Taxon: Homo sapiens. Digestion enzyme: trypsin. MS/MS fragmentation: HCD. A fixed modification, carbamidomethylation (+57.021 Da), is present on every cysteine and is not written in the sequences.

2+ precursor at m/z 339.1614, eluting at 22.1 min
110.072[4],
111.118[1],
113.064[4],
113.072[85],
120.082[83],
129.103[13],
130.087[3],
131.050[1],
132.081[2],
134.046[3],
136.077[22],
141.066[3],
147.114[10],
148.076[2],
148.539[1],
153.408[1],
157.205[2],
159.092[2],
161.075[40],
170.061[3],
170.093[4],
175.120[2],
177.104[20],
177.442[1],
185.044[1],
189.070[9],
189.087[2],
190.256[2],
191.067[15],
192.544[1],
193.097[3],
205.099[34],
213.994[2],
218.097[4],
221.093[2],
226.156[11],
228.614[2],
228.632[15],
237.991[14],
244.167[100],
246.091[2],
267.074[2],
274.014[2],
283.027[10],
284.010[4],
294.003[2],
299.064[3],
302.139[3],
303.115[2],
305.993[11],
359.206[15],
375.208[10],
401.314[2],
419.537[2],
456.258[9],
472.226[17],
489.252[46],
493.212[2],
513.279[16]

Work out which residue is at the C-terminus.
Lysine, i.e. K.

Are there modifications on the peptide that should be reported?
No.

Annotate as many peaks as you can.
147.11 = y1; 244.17 = y2; 375.21 = y3; 489.25 = y4; 189.07 = b2; 303.12 = b3; 129.10 = y1-H2O; 130.09 = y1-NH3; 226.16 = y2-H2O; 472.23 = y4-NH3; 302.14 = y5-NH3++; 161.08 = a2

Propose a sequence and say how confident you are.
GMNMPK (prob. 0.90)

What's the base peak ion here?
m/z 244.167 corresponds to y2, i.e. the last 2 residues (PK), charge 1+.

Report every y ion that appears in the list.
y1, y2, y3 and y4.